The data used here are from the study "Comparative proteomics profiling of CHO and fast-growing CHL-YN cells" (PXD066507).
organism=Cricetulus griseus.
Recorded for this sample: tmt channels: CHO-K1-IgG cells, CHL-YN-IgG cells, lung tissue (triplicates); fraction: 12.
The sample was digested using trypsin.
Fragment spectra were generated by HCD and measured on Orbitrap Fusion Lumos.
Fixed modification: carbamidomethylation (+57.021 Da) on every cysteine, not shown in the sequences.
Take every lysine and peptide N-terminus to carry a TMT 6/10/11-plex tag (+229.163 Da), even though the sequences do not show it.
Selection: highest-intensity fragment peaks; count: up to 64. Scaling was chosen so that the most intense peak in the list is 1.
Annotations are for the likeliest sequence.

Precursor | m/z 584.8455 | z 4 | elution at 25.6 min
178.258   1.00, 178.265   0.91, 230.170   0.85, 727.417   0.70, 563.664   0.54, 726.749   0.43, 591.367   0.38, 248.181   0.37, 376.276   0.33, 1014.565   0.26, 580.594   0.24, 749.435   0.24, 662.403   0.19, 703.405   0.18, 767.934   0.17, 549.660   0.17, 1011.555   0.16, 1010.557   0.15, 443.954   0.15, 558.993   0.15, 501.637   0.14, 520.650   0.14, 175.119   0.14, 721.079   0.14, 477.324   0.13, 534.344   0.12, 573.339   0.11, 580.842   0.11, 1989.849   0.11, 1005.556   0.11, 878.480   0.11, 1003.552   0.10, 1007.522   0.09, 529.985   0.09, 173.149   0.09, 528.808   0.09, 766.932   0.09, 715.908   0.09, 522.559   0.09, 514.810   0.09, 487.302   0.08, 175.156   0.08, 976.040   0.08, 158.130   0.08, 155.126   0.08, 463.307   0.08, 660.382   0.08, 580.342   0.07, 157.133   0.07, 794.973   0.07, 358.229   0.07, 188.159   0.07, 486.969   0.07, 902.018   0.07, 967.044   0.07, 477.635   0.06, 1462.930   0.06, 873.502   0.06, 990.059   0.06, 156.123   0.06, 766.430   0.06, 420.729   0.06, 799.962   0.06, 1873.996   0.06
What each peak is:
- intact tag, 230.170
- b1, 358.229
- y1, 376.276
- b5+++, 443.954
- y2, 477.324
- b6+++, 486.969
- b6+++ M+1, 487.302
- b7+++, 529.985
- y3, 534.344
- b8+++, 558.993
- parent-H2O++++, 580.342
- parent-NH3++++, 580.594
- parent-NH3++++ M+1, 580.842
- y4, 591.367
- y12+++, 660.382
- y5, 662.403
- y6, 749.435
- b9++, 873.502
- y7, 878.480
- b10++, 902.018
- y8, 1007.522
Ranked matches:
* QQKKEEESAGGTK: very high, 99%
Mods: only the fixed ones; Mass error: +0.4 ppm; Explained intensity: 32%; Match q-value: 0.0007; Observed mass: 2335.353 Da; Residues whose order the peaks leave open: Q2-E5